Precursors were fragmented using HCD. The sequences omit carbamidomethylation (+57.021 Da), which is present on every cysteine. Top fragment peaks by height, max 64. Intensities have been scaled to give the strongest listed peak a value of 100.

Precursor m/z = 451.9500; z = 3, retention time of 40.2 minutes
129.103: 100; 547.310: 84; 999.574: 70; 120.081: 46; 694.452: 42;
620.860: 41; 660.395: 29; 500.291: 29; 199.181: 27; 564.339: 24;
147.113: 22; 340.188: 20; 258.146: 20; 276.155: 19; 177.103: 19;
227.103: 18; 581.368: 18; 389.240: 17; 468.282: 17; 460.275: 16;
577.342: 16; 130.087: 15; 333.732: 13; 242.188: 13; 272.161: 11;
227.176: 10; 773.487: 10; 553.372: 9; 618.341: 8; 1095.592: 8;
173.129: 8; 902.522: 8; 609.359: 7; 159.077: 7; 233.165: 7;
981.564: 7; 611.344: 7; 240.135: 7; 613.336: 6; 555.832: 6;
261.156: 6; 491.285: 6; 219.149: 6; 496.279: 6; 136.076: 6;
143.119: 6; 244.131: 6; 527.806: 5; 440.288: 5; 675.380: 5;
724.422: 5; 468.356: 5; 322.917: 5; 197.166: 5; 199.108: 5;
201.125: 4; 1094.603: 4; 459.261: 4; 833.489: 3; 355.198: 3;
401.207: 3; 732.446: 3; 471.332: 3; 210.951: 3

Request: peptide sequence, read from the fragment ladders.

Precursor neutral mass is 1352.828 Da (m/z 451.9500, charge state 3+).

The y ladder begins at 19.018 (water plus a proton) and is read from the C-terminus:
y1 147.113: +128.095 = K
y2 276.155: +129.042 = E
y3 389.240: +113.085 = L/I
y4 460.275: +71.035 = A
y5 547.310: +87.035 = S
y6 660.395: +113.085 = L/I
y8 902.522: +242.127 = maybe E + L/I, or K + N; order not shown
y9 999.574: +97.052 = P
The gap from the last y ion to the whole peptide (MH+) is 354.26, which corresponds to an open gap

b-ion ladder, read starting at the N-terminus, from a single proton (1.007):
b2 227.176: +226.169 = a gap consistent with L/I + L/I
b? 581.368: +354.192 = an open gap
b? 694.452: +113.084 = L/I

b 227.176 plus y 999.574 differs from the neutral mass plus two protons by 128.09 = K
b 581.368 plus y 902.522 differs from the neutral mass plus two protons by 129.05 = E

Sequence with mass gaps: (226.169 Da)KPELLSALEK. Each L may be isoleucine.

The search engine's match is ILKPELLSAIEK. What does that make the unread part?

226.169: IL, 226.168 by calculation
Peptide mass: 1352.828 Da (calculated).

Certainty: firm, 99%
Interpreted peaks:
y1-H2O+: 129.103
y1-NH3+: 130.087
y1+: 147.113
internal-SA: 159.077
internal-LS-CO: 173.129
internal-PE-CO: 199.108
a2+: 199.181
internal-LS: 201.125
internal-PE: 227.103
b2+: 227.176
internal-LK: 242.188
y2-H2O+: 258.146
internal-LSA: 272.161
y2+: 276.155
internal-PEL: 340.188
internal-KPE: 355.198
y3+: 389.240
internal-SAIE: 401.207
y4+: 460.275
internal-LKPE: 468.282
y9-H2O++: 491.285
y9++: 500.291
y5+: 547.310
a5+: 553.372
y10++: 564.339
b5+: 581.368
internal-PELLSA: 611.344
y6+: 660.395
b6+: 694.452
y8+: 902.522
y9-H2O+: 981.564
y9+: 999.574